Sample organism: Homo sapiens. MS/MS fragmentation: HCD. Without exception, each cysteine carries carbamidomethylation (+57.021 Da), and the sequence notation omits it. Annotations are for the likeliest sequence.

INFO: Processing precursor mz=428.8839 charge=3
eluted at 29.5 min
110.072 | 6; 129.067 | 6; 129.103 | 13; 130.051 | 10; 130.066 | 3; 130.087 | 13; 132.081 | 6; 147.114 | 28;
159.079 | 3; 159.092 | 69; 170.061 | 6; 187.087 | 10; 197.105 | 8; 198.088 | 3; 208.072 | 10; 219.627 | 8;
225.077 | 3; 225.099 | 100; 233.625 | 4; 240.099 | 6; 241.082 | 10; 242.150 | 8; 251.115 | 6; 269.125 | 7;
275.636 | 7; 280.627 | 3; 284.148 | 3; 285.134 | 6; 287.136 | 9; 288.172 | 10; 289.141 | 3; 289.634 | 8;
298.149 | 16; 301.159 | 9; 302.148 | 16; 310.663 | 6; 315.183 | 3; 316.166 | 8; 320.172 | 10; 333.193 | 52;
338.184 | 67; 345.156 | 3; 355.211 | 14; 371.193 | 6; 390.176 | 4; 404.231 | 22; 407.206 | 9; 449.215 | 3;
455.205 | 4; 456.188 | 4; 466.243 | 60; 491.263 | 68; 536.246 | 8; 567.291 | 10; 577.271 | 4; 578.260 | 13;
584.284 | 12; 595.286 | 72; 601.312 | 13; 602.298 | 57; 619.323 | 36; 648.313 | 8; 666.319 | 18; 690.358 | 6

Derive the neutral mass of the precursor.
From (m/z − 1.00728) × 3 we get 1283.630 Da.

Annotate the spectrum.
y1 +K = 147.114; y2 +W = 333.193; y3 +A = 404.231; y4 +S = 491.263; y5 +Q = 619.323; y6 +A = 690.358; b2 +SH = 225.099; b3 +I = 338.184; b4 +Q = 466.243; b4²⁺ = 233.625; b5 +E = 595.286; b5²⁺ = 298.149; b6 +A = 666.319; y1-H2O = 129.103; y1-NH3 = 130.087; y2-H2O = 315.183; y2-NH3 = 316.166; y5-H2O = 601.312; y5-NH3 = 602.298; y5-H2O²⁺ = 301.159; b3-H2O = 320.172; b4-NH3 = 449.215; b5-H2O = 577.271; b5-NH3 = 578.260; b5-H2O²⁺ = 289.141; b5-NH3²⁺ = 289.634; b6-H2O = 648.313; a2 = 197.105; a5 = 567.291; SA internal = 159.079; IQ internal = 242.150; AQS-H2O internal = 269.125; AQS internal = 287.136; SAW internal = 345.156; IQE internal = 371.193; H immonium = 110.072; W immonium = 159.092

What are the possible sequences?
- SHIQEAQSAWK 0.99